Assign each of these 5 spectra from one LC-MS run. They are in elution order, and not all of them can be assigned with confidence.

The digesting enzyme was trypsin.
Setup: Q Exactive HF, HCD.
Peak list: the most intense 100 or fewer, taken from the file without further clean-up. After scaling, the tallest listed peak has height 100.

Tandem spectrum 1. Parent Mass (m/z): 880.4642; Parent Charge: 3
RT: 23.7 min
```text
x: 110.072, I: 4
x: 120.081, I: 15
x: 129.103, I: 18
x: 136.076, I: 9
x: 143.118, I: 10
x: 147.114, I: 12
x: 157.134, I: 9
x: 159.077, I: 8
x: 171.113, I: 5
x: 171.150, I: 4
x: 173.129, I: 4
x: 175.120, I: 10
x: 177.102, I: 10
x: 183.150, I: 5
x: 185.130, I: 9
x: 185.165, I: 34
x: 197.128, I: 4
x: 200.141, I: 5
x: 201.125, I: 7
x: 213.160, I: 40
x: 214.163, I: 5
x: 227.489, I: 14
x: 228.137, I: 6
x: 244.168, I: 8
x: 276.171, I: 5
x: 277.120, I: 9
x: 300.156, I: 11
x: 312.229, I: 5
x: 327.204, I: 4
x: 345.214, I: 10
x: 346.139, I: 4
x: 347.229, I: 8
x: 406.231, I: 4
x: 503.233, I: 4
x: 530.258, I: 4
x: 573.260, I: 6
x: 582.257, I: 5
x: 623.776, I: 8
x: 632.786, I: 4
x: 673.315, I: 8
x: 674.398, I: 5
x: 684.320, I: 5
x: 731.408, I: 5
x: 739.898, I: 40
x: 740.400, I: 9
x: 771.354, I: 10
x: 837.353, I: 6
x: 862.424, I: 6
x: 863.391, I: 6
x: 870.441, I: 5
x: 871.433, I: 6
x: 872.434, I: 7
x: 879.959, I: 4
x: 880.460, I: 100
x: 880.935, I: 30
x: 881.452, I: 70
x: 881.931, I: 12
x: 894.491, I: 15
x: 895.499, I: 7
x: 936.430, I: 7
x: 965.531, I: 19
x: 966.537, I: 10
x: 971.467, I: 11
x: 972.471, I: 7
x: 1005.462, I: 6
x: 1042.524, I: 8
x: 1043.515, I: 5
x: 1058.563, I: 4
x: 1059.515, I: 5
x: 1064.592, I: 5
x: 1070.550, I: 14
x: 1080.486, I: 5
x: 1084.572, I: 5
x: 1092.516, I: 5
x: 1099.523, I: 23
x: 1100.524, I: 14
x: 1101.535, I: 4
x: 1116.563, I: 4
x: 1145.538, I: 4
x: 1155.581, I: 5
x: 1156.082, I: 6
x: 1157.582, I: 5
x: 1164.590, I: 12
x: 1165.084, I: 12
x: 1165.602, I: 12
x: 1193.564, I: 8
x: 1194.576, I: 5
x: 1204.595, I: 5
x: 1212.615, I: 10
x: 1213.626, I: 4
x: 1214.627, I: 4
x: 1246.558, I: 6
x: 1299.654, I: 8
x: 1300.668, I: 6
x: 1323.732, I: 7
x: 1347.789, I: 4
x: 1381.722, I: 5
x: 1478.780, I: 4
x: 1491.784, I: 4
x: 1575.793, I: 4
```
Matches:
1. VIVPD(cam)SAHGTNPASATVAGFETITVK, doubtful, 15%
2. VIVPDSAH(cam)GTNPASATVAGFETITVK, doubtful, 15%
Annotation for the leading candidate:
precursor+++	880.460
b_2	213.160
a_2	185.165
y_9	965.531
y_1-H2O	129.103
imm(F)	120.081
y_8	894.491
y_1	147.114
y_23++	1164.590
y_23++ 13C	1165.084
y_9 13C	966.537
y_3	347.229
b_13-NH3	1299.654
y_13	1323.732
y_8 13C	895.499
b_13-NH3 13C	1300.668
y_23-H2O++ 13C	1156.082
int. VAG	228.137
b_3	312.229
b_2 13C	214.163
y_10	1064.592
y_23-H2O++	1155.581
imm(H)	110.072
y_15	1491.784
b_16	1575.793

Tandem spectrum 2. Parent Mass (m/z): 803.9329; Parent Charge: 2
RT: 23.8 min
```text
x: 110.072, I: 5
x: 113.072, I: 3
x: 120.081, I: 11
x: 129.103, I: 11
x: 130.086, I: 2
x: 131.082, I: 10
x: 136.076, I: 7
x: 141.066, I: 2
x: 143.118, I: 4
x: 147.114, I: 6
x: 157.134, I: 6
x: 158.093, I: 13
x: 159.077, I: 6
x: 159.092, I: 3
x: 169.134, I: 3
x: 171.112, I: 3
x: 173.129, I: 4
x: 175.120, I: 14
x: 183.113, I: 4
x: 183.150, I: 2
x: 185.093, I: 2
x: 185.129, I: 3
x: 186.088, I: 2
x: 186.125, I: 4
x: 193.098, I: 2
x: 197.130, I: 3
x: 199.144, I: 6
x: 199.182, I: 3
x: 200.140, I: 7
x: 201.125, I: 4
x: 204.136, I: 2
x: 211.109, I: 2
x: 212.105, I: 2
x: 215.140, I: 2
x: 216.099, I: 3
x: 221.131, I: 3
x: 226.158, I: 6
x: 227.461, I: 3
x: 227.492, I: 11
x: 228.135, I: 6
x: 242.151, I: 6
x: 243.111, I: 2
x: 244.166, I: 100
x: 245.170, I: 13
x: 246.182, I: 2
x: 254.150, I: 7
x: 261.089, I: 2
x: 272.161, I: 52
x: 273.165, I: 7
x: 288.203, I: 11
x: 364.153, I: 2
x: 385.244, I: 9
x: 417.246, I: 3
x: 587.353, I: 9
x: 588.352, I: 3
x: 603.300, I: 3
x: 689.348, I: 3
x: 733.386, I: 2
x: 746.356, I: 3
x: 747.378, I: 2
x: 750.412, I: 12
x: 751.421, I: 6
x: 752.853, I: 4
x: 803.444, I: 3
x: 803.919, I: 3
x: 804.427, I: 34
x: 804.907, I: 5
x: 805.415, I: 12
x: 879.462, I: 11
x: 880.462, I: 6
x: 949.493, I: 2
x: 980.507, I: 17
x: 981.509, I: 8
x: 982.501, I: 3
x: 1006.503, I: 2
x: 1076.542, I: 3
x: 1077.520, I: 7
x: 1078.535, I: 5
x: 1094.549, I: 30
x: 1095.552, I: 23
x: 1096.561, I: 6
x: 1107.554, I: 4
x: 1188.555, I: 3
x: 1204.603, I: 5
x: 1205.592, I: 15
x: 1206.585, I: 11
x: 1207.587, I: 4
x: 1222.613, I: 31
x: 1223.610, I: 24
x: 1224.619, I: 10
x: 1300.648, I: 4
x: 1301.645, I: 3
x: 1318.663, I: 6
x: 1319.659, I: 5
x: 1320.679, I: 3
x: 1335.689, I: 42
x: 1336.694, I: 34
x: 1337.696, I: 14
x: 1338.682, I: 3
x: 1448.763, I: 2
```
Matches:
1. (cam)-TLLQNTEYGLEIR, leaning, 80%
Annotation:
a_2	244.166
b_2	272.161
y_11	1335.689
y_11 13C	1336.694
y_10	1222.613
y_9	1094.549
y_10 13C	1223.610
y_9 13C	1095.552
y_8	980.507
y_10-NH3	1205.592
y_11 13C2	1337.696
y_1	175.120
a_2 13C	245.170
y_1-NH3	158.093
y_6	750.412
y_7	879.462
y_10-NH3 13C	1206.585
y_2	288.203
a_1	131.082
y_10 13C2	1224.619
y_5	587.353
b_3	385.244
y_8 13C	981.509
b_9	1077.520
b_2-H2O	254.150
b_2 13C	273.165
imm(Y)	136.076
int. LQ	242.151
y_6 13C	751.421
y_7 13C	880.462
y_11-NH3	1318.663
b_1	159.077
y_9 13C2	1096.561
y_11-NH3 13C	1319.659
y_10-H2O	1204.603
y_10-NH3 13C2	1207.587
int. GL-CO	143.118
y_3	417.246
y_5 13C	588.352
int. NT	216.099
y_9-H2O	1076.542
int. GL	171.112
y_10-NH3++	603.300
y_12	1448.763
int. QN	243.111
y_6-NH3	733.386

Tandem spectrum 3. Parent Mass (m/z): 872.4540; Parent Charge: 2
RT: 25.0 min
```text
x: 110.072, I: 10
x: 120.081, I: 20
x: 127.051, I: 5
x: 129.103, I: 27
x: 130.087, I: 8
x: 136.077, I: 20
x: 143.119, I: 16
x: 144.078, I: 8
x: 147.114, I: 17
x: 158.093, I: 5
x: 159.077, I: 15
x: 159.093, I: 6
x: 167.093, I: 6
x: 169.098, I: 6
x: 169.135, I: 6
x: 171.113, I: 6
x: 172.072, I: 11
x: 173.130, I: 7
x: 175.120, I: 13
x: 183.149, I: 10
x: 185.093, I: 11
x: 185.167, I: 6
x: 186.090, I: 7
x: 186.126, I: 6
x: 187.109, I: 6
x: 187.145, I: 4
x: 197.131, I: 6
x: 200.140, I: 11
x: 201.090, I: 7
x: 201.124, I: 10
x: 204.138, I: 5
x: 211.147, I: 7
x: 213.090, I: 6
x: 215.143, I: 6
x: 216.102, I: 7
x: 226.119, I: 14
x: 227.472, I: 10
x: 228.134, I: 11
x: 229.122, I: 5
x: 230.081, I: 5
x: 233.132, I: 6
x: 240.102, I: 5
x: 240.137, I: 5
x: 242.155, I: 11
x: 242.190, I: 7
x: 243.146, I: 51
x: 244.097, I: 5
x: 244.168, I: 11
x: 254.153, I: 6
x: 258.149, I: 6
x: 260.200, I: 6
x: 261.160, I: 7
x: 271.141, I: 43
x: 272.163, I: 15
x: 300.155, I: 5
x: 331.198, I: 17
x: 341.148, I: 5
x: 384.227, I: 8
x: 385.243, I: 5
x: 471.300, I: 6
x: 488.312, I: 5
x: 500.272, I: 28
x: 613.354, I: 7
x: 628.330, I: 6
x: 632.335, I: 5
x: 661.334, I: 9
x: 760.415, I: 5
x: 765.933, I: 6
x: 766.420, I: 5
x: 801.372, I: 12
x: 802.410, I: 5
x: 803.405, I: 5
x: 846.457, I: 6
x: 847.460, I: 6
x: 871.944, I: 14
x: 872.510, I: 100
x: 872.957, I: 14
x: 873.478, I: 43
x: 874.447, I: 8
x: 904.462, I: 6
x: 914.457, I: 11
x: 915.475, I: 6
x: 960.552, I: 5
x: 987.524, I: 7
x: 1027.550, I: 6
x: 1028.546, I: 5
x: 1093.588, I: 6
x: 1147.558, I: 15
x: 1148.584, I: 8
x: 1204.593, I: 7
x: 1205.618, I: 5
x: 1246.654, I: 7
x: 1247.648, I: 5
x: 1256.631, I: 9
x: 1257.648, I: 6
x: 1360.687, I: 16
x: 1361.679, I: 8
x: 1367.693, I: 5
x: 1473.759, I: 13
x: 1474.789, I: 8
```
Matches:
1. (cam)-NVLGGVC(cam)LNVGC(cam)IPSK, fairly confident, 85%
Theoretical neutral mass: 1742.8808 Da
Precursor error: +7.3 ppm
Annotation:
a_2	243.146
b_2	271.141
y_1-H2O	129.103
y_1	147.114
y_3	331.198
y_13	1360.687
y_10	1147.558
y_14	1473.759
int. LGG	228.134
b_1	172.072
y_6	661.334
y_13 13C	1361.679
a_1	144.078
y_8	874.447
y_1-NH3	130.087
b_3	384.227
y_9	987.524
y_7	760.415

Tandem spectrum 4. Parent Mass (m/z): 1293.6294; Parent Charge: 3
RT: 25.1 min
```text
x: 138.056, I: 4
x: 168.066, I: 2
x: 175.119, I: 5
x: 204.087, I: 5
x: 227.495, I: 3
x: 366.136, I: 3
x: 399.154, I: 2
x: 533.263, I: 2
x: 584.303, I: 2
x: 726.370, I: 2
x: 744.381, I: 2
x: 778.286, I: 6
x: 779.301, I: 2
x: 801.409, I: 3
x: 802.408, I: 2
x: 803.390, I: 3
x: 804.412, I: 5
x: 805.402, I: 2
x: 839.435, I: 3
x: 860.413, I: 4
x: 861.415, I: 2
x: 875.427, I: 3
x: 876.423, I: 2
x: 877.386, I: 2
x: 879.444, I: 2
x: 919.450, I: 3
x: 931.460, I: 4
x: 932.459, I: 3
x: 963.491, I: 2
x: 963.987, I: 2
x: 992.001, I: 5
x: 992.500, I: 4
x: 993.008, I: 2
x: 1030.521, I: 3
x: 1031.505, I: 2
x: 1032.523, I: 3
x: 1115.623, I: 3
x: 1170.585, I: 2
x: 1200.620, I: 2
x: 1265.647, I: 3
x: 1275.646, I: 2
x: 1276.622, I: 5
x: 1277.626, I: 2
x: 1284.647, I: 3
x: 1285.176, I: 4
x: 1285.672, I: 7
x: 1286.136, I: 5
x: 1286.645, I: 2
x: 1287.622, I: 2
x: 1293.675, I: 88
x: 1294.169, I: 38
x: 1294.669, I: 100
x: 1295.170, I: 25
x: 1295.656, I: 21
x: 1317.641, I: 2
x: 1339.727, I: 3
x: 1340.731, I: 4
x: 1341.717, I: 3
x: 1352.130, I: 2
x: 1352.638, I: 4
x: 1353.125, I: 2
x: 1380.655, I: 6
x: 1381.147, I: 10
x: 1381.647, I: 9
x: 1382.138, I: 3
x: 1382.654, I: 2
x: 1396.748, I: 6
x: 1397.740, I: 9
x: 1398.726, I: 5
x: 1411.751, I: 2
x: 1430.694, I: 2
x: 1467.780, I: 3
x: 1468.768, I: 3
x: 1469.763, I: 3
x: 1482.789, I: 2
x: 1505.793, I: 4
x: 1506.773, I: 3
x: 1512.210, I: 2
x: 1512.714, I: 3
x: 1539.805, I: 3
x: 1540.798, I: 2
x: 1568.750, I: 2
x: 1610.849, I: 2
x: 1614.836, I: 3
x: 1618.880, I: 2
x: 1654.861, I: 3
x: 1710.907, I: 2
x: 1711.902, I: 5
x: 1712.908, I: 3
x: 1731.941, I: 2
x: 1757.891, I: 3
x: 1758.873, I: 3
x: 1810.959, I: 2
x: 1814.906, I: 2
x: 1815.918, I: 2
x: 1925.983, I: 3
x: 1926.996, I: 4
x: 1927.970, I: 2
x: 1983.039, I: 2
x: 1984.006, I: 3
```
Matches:
1. (cam)-GSVTSIQAIYVPADDYTDPAPATTFAHLDATTNLER, doubtful, 30%
Annotation:
y_1	175.119
y_7	804.412
y_25++ 13C	1352.638
y_18 13C	1926.996
b_8	801.409
y_18	1925.983
y_9	1032.523
y_8	919.450
y_16	1757.891
y_16++	879.444
y_25++	1352.130
y_18++	963.491
b_6-H2O	584.303
precursor-H2O+++	1287.622
b_8 13C	802.408
y_18++ 13C	963.987

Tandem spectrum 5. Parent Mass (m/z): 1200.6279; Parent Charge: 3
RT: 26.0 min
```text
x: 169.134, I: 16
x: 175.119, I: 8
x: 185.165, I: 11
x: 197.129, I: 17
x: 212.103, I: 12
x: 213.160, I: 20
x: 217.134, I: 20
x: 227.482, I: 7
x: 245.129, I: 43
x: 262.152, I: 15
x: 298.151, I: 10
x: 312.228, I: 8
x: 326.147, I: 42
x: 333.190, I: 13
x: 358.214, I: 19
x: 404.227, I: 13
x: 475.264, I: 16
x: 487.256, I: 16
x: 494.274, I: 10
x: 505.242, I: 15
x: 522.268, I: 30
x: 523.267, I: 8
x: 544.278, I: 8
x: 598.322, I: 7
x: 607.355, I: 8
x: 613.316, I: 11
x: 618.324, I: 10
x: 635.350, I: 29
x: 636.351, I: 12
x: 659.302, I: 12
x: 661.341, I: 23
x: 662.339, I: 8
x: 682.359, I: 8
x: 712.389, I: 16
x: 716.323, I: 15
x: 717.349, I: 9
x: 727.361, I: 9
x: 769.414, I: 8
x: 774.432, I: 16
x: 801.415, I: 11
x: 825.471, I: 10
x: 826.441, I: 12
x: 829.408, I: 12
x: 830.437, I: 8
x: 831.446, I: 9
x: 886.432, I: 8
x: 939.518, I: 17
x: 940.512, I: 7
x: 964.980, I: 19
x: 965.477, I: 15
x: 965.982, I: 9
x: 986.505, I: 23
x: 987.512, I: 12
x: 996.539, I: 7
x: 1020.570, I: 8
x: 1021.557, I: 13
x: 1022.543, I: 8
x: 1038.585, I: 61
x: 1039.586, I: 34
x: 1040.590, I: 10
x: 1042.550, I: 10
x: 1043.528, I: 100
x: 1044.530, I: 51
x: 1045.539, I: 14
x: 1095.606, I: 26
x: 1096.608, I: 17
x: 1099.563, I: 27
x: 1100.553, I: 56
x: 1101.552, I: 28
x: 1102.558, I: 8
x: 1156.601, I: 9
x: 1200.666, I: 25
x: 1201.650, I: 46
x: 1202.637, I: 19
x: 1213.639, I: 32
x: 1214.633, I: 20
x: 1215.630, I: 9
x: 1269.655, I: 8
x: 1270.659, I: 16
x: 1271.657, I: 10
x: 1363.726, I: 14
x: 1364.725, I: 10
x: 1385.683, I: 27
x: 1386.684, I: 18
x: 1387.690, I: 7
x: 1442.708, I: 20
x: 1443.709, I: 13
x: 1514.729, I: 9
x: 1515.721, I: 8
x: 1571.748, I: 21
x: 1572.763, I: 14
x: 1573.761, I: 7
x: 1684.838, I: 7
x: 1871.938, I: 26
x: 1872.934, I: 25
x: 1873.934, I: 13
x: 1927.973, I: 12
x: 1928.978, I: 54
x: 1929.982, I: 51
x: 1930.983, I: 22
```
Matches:
1. IVVENGVLNVPNNPVIPFIEGDGIGPD(cam)IWAAASR, leaning, 70%
Annotation:
y_9	1043.528
y_10	1100.553
y_18	1928.978
y_9 13C	1044.530
y_18 13C	1929.982
y_2-NH3	245.129
int. PNN	326.147
y_11	1213.639
y_9++	522.268
int. PNNPVI	635.350
y_10 13C	1101.552
y_13	1385.683
y_6	661.341
y_18 13C2	1930.983
y_15	1571.748
b_2	213.160
y_11 13C	1214.633
y_14	1442.708
int. IPF	358.214
y_18++	964.980
y_13 13C	1386.684
int. VP	197.129
int. VP-CO	169.134
y_12	1270.659
y_7	774.432
y_5	475.264
int. PFIE	487.256
y_18++ 13C	965.477
y_2	262.152
y_9 13C2	1045.539
y_15 13C	1572.763
y_14 13C	1443.709
y_3	333.190
y_4	404.227
int. PFIEGD	659.302
int. PN	212.103
int. PNNPVI 13C	636.351
a_2	185.165
y_12 13C	1271.657
y_18++ 13C2	965.982
y_11 13C2	1215.630
b_3	312.228
int. PFIEG	544.278
y_1	175.119
y_10 13C2	1102.558
b_10-NH3	1020.570
y_6 13C	662.339
y_13 13C2	1387.690
y_11-H2O++	598.322
y_15 13C2	1573.761
y_16	1684.838